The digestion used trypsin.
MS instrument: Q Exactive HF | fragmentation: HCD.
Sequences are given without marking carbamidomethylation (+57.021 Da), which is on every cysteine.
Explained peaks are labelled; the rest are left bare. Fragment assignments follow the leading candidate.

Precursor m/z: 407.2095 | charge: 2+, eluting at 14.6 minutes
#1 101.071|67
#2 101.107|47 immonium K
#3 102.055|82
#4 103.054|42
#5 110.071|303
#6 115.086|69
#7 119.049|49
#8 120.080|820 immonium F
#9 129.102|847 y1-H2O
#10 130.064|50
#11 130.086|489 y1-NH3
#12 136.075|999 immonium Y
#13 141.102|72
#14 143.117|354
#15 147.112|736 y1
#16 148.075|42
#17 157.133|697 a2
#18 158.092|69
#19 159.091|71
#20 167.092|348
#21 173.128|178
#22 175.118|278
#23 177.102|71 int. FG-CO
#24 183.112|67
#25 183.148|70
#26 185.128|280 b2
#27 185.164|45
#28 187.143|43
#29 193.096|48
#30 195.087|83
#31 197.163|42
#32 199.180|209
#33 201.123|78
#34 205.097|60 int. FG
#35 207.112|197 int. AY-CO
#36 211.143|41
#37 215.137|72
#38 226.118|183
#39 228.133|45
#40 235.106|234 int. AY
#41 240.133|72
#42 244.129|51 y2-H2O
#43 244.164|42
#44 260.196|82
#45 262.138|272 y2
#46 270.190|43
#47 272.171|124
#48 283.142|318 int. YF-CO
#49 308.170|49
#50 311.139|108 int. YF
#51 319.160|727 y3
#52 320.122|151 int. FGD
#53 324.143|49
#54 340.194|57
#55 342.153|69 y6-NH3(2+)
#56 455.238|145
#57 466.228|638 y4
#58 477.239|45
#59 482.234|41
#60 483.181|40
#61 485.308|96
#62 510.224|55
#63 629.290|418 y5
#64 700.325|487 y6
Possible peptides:
1. IAYFGDK	99%
Precursor error: -3.0 ppm
Bonds covered: 6 of 6
Measured neutral mass: 812.404 Da